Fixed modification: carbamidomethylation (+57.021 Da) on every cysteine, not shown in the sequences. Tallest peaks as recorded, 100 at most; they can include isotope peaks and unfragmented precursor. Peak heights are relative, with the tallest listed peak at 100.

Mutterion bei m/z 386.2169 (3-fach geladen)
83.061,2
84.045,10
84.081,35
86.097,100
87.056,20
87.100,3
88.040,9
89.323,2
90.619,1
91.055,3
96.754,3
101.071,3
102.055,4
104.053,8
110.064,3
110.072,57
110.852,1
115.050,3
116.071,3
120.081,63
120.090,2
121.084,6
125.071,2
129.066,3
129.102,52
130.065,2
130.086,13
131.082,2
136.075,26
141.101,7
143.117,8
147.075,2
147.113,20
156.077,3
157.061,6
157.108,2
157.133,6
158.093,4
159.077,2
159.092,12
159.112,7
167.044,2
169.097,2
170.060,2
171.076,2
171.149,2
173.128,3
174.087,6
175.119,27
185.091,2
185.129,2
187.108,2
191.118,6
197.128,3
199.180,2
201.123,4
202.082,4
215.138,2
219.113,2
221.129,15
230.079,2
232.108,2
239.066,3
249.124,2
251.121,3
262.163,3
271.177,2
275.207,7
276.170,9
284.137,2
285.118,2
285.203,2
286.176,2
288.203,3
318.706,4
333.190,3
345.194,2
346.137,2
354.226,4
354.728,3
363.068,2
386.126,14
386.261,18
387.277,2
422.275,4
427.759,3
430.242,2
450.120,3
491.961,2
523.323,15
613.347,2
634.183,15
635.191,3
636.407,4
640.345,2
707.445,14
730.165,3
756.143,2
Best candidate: NSTFAITFKK
Assignment confidence: high, 99%
PTMs: none | Formula: C54H85N13O15 | Explained intensity: 49% | Backbone bonds with an ion: 8 of 9 | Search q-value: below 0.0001 | Protein match: Transketolase (TRIADDRAFT_37809, B3S0U4)
Annotated peaks: y1 = 147.113 | y2 = 275.207 | y3 = 422.275 | y4 = 523.323 | y4 2+ = 262.163 | y5 = 636.407 | y5 2+ = 318.706 | y6 = 707.445 | y6 2+ = 354.226 | y7 2+ = 427.759 | b2 = 202.082 | y1-H2O = 129.102 | y1-NH3 = 130.086 | b3-H2O = 285.118 | a1 = 87.056 | a2 = 174.087 | internal-AIT = 286.176 | imm(K-NH3) = 84.081 | imm(L/I) = 86.097 | imm(F) = 120.081 | imm(L/I) M+1 = 87.100 | imm(F) M+1 = 121.084 | y6 2+ M+1 = 354.728

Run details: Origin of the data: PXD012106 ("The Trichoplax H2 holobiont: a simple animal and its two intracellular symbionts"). Organism: Trichoplax sp. H2. Sample details: material: whole animals. The proteins underwent trypsin digestion. MS/MS on Q Exactive, fragmentation by HCD.